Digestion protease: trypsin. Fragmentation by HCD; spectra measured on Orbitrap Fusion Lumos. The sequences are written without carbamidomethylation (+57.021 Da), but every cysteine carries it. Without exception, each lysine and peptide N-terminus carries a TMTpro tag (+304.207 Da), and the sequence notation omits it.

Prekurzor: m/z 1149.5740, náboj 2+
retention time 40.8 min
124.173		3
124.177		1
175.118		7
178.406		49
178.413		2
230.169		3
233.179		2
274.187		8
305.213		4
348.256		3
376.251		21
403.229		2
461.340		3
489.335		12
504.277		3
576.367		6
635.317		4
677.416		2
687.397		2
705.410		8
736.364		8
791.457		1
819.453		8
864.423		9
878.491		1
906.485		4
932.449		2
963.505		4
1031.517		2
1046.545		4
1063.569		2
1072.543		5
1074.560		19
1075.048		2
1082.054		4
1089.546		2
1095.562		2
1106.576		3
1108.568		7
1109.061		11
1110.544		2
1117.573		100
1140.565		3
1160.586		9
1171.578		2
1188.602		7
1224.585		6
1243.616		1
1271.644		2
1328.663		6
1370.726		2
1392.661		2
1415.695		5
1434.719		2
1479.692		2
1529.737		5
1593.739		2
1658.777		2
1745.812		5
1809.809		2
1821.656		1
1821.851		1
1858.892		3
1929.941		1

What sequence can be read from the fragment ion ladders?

The precursor has m/z 1149.5740 and charge 2+, which gives a neutral mass of 2297.133 Da.

y ions: C-terminus first, starting mass water plus a proton (19.018):
y1 175.118: +156.100 = R
y2 274.187: +99.069 = V
y3 403.229: +129.042 = E
y4 504.277: +101.048 = T
y5 635.317: +131.040 = M
y6 736.364: +101.047 = T
y7 864.423: +128.059 = Q
y9 1074.560: +210.137 = possibly L/I + P (order not shown)
y10 1188.602: +114.042 = N
y12 1392.661: +204.059 = possibly G + M(+15.99) (order not shown)
y13 1479.692: +87.031 = S
y14 1593.739: +114.047 = N
y16 1809.809: +216.070 = possibly D + T, or E + S (order not shown)
From the last y ion up to MH+: 488.33 = possibly A + L/I, after taking off the terminal +304.21 (order not shown)

b series, N-terminal end first, starting from the mass of a proton (1.007):
b1 376.251: +375.244 = A with the terminal +304.21
b2 489.335: +113.084 = L/I
b3 576.367: +87.032 = S
b4 705.410: +129.043 = E
b5 819.453: +114.043 = N
b6 906.485: +87.032 = S
b7 963.505: +57.020 = G
b8 1110.544: +147.039 = M(+15.99)
b9 1224.585: +114.041 = N
b11 1434.719: +210.134 = possibly L/I + P (order not shown)

Together the steps give ALSENSGM[Oxidation]N[gap 210.134]QTMTEVR, with each open stretch written as its mass. L = Leu or Ile.

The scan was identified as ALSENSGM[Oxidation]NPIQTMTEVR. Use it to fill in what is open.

Gap 210.134 -> PI (210.137)
Its calculated mass is 2297.132 Da, and the precursor gives 2297.133.

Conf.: firm
Ions assigned: 175.118 -> y1, 274.187 -> y2, 305.213 -> intact tag, 348.256 -> a1, 376.251 -> b1, 403.229 -> y3, 461.340 -> a2, 489.335 -> b2, 504.277 -> y4, 576.367 -> b3, 635.317 -> y5, 677.416 -> a4, 687.397 -> b4-18, 705.410 -> b4, 736.364 -> y6, 791.457 -> a5, 819.453 -> b5, 864.423 -> y7, 878.491 -> a6, 906.485 -> b6, 963.505 -> b7, 1046.545 -> b8-64, 1074.560 -> y9, 1110.544 -> b8, 1117.573 -> p-64^2, 1140.565 -> p-18^2, 1160.586 -> b9-64, 1171.578 -> y10-17, 1188.602 -> y10, 1224.585 -> b9, 1271.644 -> y11-64, 1328.663 -> y12-64, 1370.726 -> b11-64, 1392.661 -> y12, 1415.695 -> y13-64, 1434.719 -> b11, 1479.692 -> y13, 1529.737 -> y14-64, 1593.739 -> y14, 1658.777 -> y15-64, 1745.812 -> y16-64, 1809.809 -> y16, 1858.892 -> y17-64